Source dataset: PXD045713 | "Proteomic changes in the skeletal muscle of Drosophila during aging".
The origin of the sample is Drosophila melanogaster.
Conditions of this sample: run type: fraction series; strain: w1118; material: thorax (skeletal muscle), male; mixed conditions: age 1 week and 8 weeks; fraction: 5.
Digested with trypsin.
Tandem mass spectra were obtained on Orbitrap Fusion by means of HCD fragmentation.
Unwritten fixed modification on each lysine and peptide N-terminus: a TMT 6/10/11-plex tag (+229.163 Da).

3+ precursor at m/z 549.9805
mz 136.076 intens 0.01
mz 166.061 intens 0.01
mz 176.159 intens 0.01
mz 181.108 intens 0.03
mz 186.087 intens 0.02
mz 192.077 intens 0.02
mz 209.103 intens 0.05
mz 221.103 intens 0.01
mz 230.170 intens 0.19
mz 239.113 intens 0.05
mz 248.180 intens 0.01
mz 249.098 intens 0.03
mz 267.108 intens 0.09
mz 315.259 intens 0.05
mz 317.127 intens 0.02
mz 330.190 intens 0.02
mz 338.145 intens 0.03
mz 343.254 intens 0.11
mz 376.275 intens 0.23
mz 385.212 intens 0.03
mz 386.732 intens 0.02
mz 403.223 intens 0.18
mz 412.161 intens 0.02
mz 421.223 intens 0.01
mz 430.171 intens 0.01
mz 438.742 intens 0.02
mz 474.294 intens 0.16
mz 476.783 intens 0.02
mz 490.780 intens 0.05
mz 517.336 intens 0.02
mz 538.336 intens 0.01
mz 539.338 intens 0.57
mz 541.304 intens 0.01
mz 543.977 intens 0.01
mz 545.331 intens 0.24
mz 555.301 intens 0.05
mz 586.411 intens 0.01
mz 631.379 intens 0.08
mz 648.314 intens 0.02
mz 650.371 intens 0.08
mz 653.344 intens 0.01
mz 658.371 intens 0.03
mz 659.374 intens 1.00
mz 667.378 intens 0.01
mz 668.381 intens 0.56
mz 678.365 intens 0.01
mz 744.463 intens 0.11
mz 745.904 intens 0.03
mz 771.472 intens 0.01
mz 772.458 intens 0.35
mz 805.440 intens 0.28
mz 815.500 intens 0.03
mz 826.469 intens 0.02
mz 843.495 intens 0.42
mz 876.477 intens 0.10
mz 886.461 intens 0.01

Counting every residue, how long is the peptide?
10 residues long.

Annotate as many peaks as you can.
y1 (376.275); y2 (539.338); y3 (668.381); y4 (805.440); y4++ (403.223); y5 (876.477); y5++ (438.742); y9++ (653.344); b1 (343.254); b2 (474.294); b3 (545.331); b4 (659.374); b5 (772.458); b6 (843.495); b7++ (490.780); b8++ (555.301); y3-H2O (650.371); b6-NH3 (826.469); a1 (315.259); a3 (517.336); a4 (631.379); a5 (744.463); a6 (815.500); parent-H2O+++ (543.977); int AH-CO (181.108); int AN (186.087); int AH (209.103); int HE-CO (239.113); int HE-H2O (249.098); int HE (267.108); int MAN (317.127); int AHE (338.145); int HEY-H2O (412.161); int HEY (430.171); Imm-Y (136.076); whole tag (230.170)

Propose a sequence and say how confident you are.
IMANIAHEYK
ID confidence: 0.99

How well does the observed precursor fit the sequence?
Calculated m/z 549.9813 implies an error of -1.4 ppm.

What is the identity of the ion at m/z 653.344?
m/z 653.344: y9++, the last 9 residues (MANIAHEYK), charge 2+.

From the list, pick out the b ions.
b1, b2, b3, b4, b5, b6, b7 and b8.